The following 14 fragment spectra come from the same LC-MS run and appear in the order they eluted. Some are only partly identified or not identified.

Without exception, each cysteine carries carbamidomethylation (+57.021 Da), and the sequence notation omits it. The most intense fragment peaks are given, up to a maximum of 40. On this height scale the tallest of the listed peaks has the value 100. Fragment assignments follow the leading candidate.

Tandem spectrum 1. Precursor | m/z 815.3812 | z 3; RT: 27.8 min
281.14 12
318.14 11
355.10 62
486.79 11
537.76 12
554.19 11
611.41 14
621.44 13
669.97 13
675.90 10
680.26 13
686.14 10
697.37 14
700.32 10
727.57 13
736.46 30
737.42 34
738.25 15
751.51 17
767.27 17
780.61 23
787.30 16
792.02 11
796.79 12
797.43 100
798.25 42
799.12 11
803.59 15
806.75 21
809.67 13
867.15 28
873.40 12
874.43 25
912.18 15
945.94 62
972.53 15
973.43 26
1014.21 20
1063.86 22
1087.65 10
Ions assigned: 621.44 y5 | 736.46 y6 +D | 873.40 y7 +H | 972.53 y8 +V | 486.79 y8^2 | 1087.65 y9 +D | 686.14 y12^2 +LGL | 1014.21 y18^2 | 1063.86 y19^2 +V | 318.14 b2 +WM | 554.19 b4 +VH | 611.41 b5 +G | 912.18 b16^2 | 669.97 b12-H2O^2 | 727.57 b13-H2O^2 or b19-H2O^3
ID: WMVHGTSHHLGLDVHDCSQAR as its M+1 isotope
Est. probability: 95%
Not ruled out: WMVHGTSHHLGLDVHDCSQ[Deamidated]AR 5%

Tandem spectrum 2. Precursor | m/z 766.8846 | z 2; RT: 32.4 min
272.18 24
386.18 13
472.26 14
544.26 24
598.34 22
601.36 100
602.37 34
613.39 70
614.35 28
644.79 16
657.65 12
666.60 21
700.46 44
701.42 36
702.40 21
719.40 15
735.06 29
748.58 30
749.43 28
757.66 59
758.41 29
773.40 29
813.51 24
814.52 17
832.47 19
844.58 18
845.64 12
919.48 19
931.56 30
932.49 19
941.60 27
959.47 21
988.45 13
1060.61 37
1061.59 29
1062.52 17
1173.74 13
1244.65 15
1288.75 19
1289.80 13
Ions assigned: 272.18 y2 +PR | 386.18 y3 +N | 544.26 y5 +GT | 601.36 y6 +G | 700.46 y7 +V | 813.51 y8 +I | 941.60 y9 +Q | 719.40 b7 | 832.47 b8 +I | 931.56 b9 +V | 988.45 b10 +G | 757.66 parent-H2O^2 | 602.37 y6 isotope | 932.49 b9 isotope
ID: MIDSGSQIVGGTNPR as its M+1 isotope
Est. probability: 99%

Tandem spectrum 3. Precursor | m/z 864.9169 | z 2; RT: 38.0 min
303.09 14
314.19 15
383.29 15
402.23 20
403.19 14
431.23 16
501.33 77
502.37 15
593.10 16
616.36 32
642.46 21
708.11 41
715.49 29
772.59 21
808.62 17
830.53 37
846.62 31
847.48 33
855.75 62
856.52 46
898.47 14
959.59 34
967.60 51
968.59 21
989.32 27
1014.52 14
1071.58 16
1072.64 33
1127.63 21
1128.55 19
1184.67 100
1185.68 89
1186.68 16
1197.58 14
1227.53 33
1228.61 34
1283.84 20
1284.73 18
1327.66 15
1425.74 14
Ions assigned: 303.09 y3 +AGR | 402.23 y4 +V | 501.33 y5 +V | 616.36 y6 +D | 715.49 y7 +V | 830.53 y8 +D | 967.60 y9 +H | 1127.63 y10 +C | 1184.67 y11 +G | 593.10 y11^2 | 1283.84 y12 +V | 642.46 y12^2 | 708.11 y13^2 +M | 772.59 y14^2 +E | 314.19 b3 +IAE | 898.47 b8 | 1227.53 b11 +DVD | 1425.74 b13 +VV | 855.75 parent-H2O^2 | 502.37 y5 isotope | 968.59 y9 isotope | 1128.55 y10 isotope | 1185.68 y11 isotope | 1284.73 y12 isotope
ID: IAEMVGCHDVDVVAGR as its M+1 isotope
Est. probability: 99%

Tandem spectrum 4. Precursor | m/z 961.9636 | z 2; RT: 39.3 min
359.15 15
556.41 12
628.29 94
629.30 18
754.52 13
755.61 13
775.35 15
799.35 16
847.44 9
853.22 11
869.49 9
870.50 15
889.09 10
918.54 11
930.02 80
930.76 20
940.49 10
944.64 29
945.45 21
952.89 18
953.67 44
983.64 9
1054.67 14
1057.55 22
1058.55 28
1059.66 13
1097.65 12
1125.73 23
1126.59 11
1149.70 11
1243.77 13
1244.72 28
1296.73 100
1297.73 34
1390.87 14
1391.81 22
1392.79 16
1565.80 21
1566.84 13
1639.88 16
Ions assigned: 754.52 y6 | 869.49 y7 +D | 1057.55 y9 +ST | 1243.77 y11 +SV | 1390.87 y12 +F | 1392.79 b13 | 952.89 parent-H2O^2
ID: M[Oxidation]GVEVFSVSTDSHFVHK as its M+1 isotope
Est. probability: 90%

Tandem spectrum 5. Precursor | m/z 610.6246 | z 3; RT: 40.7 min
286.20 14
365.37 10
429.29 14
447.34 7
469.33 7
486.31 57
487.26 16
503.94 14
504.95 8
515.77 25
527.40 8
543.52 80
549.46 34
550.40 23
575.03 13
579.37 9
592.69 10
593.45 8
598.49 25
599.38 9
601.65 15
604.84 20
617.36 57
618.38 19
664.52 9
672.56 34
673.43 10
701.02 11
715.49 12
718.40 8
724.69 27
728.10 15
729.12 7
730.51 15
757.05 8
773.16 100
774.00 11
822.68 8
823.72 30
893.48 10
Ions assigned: 429.29 y4 | 486.31 y5 +G | 617.36 y6 +M | 730.51 y7 +L | 893.48 y8 +Y | 447.34 y8^2 | 527.40 y9^2 +C | 757.05 y13^2 | 822.68 y14^2 +M | 672.56 b11^2 | 701.02 b12^2 +G | 487.26 y5 isotope | 618.38 y6 isotope
ID: ANMKYPACYLMGPNAK as its M+1 isotope
Est. probability: 98%

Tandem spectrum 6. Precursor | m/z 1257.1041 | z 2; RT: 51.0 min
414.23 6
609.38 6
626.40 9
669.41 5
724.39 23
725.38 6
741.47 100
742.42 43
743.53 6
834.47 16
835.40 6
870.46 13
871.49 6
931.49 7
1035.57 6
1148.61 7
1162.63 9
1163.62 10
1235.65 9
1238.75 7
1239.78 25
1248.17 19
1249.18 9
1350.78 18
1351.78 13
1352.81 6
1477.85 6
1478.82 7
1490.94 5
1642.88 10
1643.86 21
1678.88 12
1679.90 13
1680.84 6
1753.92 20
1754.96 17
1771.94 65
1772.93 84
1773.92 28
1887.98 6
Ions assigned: 834.47 y7 | 1035.57 y9 +SN | 1148.61 y10 +L | 1350.78 y12 +TT | 1642.88 y14 +YE | 1771.94 y15 +E | 414.23 b3 +RQE | 626.40 b5 +LV | 741.47 b6 +D | 870.46 b7 +E | 1162.63 b9 +YE | 1477.85 b12 +TTL | 1678.88 b14 +SN | 931.49 y8-NH3 | 1753.92 y15-H2O | 609.38 b5-NH3 | 724.39 b6-NH3 | 1235.65 a10 | 725.38 b6-NH3 isotope | 742.42 b6 isotope | 835.40 y7 isotope | 871.49 b7 isotope | 1351.78 y12 isotope | 1679.90 b14 isotope | 1754.96 y15-H2O isotope | 1772.93 y15 isotope
ID: RQELVDEYETTLSNPYQAAER as its M+1 isotope
Est. probability: 90%

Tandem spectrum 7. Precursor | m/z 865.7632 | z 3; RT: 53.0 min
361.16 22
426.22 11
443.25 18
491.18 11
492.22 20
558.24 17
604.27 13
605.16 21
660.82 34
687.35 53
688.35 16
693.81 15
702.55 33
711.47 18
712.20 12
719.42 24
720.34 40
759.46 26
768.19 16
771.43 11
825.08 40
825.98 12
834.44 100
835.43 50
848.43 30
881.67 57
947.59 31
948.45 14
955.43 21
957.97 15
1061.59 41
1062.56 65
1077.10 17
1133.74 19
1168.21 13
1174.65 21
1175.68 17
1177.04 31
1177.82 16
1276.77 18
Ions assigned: 443.25 y4 | 558.24 y5 +D | 687.35 y6 +E | 834.44 y7 +F | 947.59 y8 +L | 1061.59 y9 +N | 1174.65 y10 +L | 605.16 y16^3 | 604.27 b12^2 | 660.82 b13^2 +I | 711.47 b14^2 +T | 768.19 b15^2 +L | 825.08 b16^2 +N | 881.67 b17^2 +L | 955.43 b18^2 +F | 1077.10 b20^2 +ED | 1177.04 b22^2 +QA | 426.22 y4-NH3 | 702.55 b14-H2O^2 | 688.35 y6 isotope | 835.43 y7 isotope | 948.45 y8 isotope | 1175.68 y10 isotope
ID: ASTATLHTN[Deamidated]HGDITLNLFEDQAPK
Est. probability: 65%
Not ruled out: other 35%

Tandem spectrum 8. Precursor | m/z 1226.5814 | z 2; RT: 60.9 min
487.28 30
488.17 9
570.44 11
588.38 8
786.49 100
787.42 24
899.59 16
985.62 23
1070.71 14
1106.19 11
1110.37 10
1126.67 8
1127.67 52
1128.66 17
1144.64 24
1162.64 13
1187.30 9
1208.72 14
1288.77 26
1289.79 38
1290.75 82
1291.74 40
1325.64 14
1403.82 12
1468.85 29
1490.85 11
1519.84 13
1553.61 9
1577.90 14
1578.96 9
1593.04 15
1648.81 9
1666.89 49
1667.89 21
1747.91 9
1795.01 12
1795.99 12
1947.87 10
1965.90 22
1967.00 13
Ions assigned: 487.28 y4 | 588.38 y5 +T | 786.49 y7 +PT | 899.59 y8 +L | 1070.71 y10 +GN | 1127.67 y11 +G | 1290.75 y12 +Y | 1403.82 y13 +I | 1490.85 y14 +S | 1577.90 y15 +S | 1795.01 y17 +GC | 1967.00 y19 +AT | 1126.67 y22^2 +VAN[Deamidated] | 1162.64 b12 | 1325.64 b13 +Y | 1553.61 b16 +GGN | 1666.89 b17 +L | 1965.90 b20 +PTT | 570.44 y5-H2O | 1144.64 b12-H2O | 1648.81 b17-H2O | 1947.87 b20-H2O | 488.17 y4 isotope | 787.42 y7 isotope | 1128.66 y11 isotope | 1291.74 y12 isotope | 1578.96 y15 isotope | 1667.89 b17 isotope | 1795.99 y17 isotope
ID: AEVAN[Deamidated]ATGCSSIYGGNLPTTPWGK
Est. probability: 90%

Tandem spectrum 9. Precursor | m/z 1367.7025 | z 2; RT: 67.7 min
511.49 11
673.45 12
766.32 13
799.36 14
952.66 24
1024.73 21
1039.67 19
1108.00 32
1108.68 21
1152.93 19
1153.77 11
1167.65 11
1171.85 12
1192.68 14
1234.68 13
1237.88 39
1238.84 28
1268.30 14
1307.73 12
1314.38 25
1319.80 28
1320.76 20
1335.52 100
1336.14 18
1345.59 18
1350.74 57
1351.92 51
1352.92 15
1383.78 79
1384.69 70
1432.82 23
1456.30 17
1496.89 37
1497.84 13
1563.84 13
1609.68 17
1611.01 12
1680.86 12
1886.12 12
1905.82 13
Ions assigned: 1171.85 y10 | 1383.78 y12 +PD | 1496.89 y13 +L | 1609.68 y14 +I | 1268.30 y22^2 | 1237.88 b11 | 1350.74 b12 +L | 1307.73 y23-H2O^2 | 1238.84 b11 isotope | 1351.92 b12 isotope | 1384.69 y12 isotope | 1497.84 y13 isotope
ID: TPKPLAQMQEILPDAYEQLTATM[Oxidation]K as its M+1 isotope
Est. probability: 60%
Not ruled out: other 40%

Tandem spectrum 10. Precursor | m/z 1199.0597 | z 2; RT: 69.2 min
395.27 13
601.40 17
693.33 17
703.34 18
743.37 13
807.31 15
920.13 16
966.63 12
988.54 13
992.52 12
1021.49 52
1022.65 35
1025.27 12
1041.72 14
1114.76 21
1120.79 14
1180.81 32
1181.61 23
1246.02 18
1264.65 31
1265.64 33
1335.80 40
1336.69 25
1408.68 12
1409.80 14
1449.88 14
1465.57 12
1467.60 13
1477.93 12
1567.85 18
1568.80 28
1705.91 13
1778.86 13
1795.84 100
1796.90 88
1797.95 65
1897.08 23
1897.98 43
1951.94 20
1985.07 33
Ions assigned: 807.31 y7 | 1021.49 y9 +TL | 1120.79 y10 +V | 1264.65 y12 +GS | 1335.80 y13 +A | 1567.85 y15 +TM | 1795.84 y17 +PM | 1897.08 y18 +T | 992.52 y19^2 +S | 601.40 b6 | 1778.86 y17-NH3 | 395.27 b4-H2O | 1114.76 b11-H2O | 1022.65 y9 isotope | 1336.69 y13 isotope | 1796.90 y17 isotope
ID: EALVSTPMTMAGSVTLDDMDPSK as its M+1 isotope
Est. probability: 99%

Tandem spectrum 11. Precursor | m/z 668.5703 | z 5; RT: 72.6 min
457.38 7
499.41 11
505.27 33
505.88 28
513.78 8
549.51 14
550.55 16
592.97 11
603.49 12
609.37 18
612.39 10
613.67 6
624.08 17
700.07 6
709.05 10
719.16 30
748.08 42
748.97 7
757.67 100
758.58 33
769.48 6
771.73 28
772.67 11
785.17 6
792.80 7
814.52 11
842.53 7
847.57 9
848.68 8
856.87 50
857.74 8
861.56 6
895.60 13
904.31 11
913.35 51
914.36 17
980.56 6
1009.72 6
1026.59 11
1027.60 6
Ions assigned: 550.55 y10^2 | 624.08 y11^2 +F | 709.05 y13^2 +GL | 757.67 y14^2 +P | 748.08 y21^3 | 771.73 y22^3 +A | 612.39 b6 | 842.53 b8 +TE | 1026.59 b10 +AL | 549.51 b11^2 +A | 592.97 b12^2 +S | 792.80 b16^2 | 856.87 b17^2 +Q | 895.60 b9-H2O | 1009.72 b10-NH3 | 847.57 b17-H2O^2 | 499.41 y4 or b5 | 913.35 b18^2 or b9 | 1027.60 b10 isotope
ID: ALTNVITEALASGDKVQLPGLFTAEAVERPAR as its M+1 isotope
Est. probability: 85%
Not ruled out: other 15%

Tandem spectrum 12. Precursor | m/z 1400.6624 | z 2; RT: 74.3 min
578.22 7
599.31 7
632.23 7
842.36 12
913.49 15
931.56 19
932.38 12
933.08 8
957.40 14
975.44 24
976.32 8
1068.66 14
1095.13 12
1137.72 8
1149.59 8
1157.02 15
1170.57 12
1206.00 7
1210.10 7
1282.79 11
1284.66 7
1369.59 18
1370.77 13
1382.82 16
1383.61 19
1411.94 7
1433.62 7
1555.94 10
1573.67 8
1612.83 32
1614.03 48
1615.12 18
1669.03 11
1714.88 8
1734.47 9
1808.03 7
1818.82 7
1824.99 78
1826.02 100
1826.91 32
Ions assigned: 632.23 y5 | 931.56 y7 +WI | 1068.66 y8 +H | 1282.79 y10 +LT | 1369.59 y11 +S | 1555.94 y12 +W | 1612.83 y13 +G | 1824.99 y15 +PD | 1157.02 y19^2 | 975.44 b9 | 1808.03 y15-NH3 | 599.31 b6-H2O | 957.40 b9-H2O | 1170.57 b11-NH3 | 1714.88 b16-NH3 | 932.38 y7 isotope | 976.32 b9 isotope | 1370.77 y11 isotope | 1826.02 y15 isotope
ID: SVDADEMNIPDGWSLTHWINTEIR as its M+1 isotope
Est. probability: 90%

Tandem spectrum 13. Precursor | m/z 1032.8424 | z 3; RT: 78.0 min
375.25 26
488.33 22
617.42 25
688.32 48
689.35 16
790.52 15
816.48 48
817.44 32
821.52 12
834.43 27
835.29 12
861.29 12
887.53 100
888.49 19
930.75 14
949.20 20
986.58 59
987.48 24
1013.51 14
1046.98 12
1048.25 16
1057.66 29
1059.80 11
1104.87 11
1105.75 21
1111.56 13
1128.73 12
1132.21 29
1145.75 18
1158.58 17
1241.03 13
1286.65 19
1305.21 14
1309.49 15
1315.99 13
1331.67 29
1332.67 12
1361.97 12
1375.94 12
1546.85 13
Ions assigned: 375.25 y3 +EAR | 488.33 y4 +L | 617.42 y5 +E | 688.32 y6 +A | 816.48 y7 +Q | 887.53 y8 +A | 986.58 y9 +V | 1057.66 y10 +A | 1158.58 y11 +T | 1286.65 y12 +Q | 834.43 b8 | 1331.67 b12 | 689.35 y6 isotope | 817.44 y7 isotope | 835.29 b8 isotope | 888.49 y8 isotope | 987.48 y9 isotope | 1332.67 b12 isotope
ID: GEAYLNDAPTLWDVTYQTAVAQAELEAR as its M+1 isotope
Est. probability: 70%
Not ruled out: GEAYLN[Deamidated]DAPTLWDVTYQTAVAQAELEAR 20%; other 10%

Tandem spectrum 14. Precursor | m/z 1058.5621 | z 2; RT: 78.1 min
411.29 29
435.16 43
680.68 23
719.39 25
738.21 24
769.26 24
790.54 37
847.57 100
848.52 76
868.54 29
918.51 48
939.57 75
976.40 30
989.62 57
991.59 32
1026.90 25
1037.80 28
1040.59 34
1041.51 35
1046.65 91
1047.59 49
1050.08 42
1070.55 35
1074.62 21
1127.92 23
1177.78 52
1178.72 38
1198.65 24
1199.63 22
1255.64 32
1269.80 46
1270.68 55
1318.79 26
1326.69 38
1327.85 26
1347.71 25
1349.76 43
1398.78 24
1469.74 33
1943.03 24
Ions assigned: 435.16 y3 +IFR | 719.39 y6 +ANV | 790.54 y7 +A | 847.57 y8 +G | 918.51 y9 +A | 989.62 y10 +A | 1046.65 y11 +G | 1177.78 y12 +M | 1347.71 y14 +AV | 769.26 b7 | 939.57 b9 +AV | 1070.55 b10 +M | 1198.65 b12 +GA | 1269.80 b13 +A | 1326.69 b14 +G | 1047.59 y11 isotope | 1178.72 y12 isotope | 1199.63 b12 isotope | 1327.85 b14 isotope
ID: AWPTAEIAVMGAAGAANVIFR
Est. probability: 90%

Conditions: organism=Cutibacterium granulosum DSM 20700. The protease here was trypsin. Recorded with CID fragmentation (instrument: Orbitrap Fusion Lumos). Fragment masses are of low resolution, good to about 0.5 m/z.